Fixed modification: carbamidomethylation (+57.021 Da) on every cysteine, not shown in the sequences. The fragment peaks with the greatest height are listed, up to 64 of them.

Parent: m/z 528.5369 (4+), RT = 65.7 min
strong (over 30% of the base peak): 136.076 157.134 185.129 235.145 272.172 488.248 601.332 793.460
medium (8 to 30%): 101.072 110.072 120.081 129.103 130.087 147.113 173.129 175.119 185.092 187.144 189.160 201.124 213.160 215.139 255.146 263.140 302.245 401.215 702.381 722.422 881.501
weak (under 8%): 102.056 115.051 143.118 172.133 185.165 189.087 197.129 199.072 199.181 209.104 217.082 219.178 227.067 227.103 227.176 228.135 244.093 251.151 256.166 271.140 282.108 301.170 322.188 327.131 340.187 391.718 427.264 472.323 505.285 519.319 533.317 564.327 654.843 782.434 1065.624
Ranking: {"ALAK[GG]IHAFVQDTTLSEPR": 0.99}
Error: +0.7 ppm; Share of listed intensity explained: 62%; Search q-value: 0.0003; Order not fixed by the main ion series: A1-L2, K4-V9, Q10-T12
Peak annotations: 175.119 y1, 272.172 y2, 401.215 y3, 488.248 y4, 601.332 y5, 301.170 y5²⁺, 702.381 y6, 185.129 b2, 256.166 b3, 1065.624 b9, 533.317 b9²⁺, 255.146 y2-NH3, 157.134 a2, 173.129 int(LS-CO), 187.144 int(TL-CO), 189.087 int(DT-CO), 197.129 int(TL-H2O), 199.072 int(DT-H2O), 201.124 int(LS), 209.104 int(HA), 215.139 int(TL), 217.082 int(DT), 227.103 int(EP), 228.135 int(VQ), 244.093 int(QD), 251.151 int(IH), 322.188 int(IHA), 564.327 int(AK[GG]IH), 101.072 imm. Q, 102.056 imm. E, 110.072 imm. H, 120.081 imm. F

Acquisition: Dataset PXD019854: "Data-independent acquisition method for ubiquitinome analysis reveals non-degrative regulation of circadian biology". Biological source: Homo sapiens. Sample conditions: strain: U2OS; material: cells; treatment: MG132 (proteasome inhibitor); dose: 10 µM; time: 4 h; medium: DMEM with 10% fetal bovine serum; extract: diGly (K-ε-GG) antibody enrichment; fraction: pool P2. Protein cleavage by trypsin. Instrument used: Q Exactive. Fragmentation used: HCD.